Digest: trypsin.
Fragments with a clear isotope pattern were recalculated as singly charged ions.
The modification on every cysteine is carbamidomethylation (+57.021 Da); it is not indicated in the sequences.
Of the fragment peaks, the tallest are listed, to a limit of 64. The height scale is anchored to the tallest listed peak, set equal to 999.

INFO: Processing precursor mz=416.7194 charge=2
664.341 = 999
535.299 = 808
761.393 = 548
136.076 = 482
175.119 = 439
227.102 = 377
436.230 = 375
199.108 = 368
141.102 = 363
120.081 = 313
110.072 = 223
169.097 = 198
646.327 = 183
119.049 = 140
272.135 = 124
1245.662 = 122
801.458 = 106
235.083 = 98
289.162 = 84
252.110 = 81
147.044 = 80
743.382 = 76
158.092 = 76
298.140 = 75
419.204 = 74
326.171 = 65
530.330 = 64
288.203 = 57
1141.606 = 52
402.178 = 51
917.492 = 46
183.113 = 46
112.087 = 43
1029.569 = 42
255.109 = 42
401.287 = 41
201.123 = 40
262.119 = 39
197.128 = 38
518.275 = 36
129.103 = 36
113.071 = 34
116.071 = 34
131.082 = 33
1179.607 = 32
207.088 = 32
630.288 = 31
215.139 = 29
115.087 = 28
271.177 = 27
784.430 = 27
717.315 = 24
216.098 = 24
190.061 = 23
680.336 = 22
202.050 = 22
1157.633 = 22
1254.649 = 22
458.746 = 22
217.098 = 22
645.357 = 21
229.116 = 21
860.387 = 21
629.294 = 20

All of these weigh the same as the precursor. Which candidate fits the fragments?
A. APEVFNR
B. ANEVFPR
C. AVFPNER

Best fit: A

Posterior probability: 99%
Annotation: 112.087 imm R-NH3; 120.081 imm F; 141.102 a2; 158.092 y1-NH3; 169.097 b2; 175.119 y1; 199.108 internal PE-CO; 201.123 internal EV-CO; 227.102 internal PE; 229.116 internal EV; 262.119 internal FN; 272.135 y2-NH3; 289.162 y2; 298.140 b3; 326.171 internal PEV; 419.204 y3-NH3; 436.230 y3; 518.275 y4-NH3; 535.299 y4; 646.327 y5-H2O; 664.341 y5; 743.382 y6-H2O; 761.393 y6